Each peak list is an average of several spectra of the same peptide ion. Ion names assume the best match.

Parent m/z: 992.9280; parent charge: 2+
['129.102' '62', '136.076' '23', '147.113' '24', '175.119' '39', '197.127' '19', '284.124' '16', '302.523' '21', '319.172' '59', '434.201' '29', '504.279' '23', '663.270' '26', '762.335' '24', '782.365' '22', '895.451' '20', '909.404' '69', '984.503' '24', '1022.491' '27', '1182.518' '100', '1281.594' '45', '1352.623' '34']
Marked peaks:
ion	m/z
y1	175.12
y3	319.17
y4	434.20
y6	663.27
y7	762.34
y8	909.40
y9	1022.49
y10	1182.52
y11	1281.59
y12	1352.62
Putative peptide: TANGC[Carbamidomethyl]EAVC[Carbamidomethyl]IFVNDDGSR
ID confidence: 99%
Modified residues: carbamidomethylation on C5 and carbamidomethylation on C9
Calculated monoisotopic mass: 1983.8415 Da
Explained intensity: 64%
Cleavages seen: 10 of 17
Organism: Escherichia coli
Residues the ladder does not order: T1-E6, N13-D14, G16-S17

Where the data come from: Sample organism: Escherichia coli. Fragmentation was done with HCD.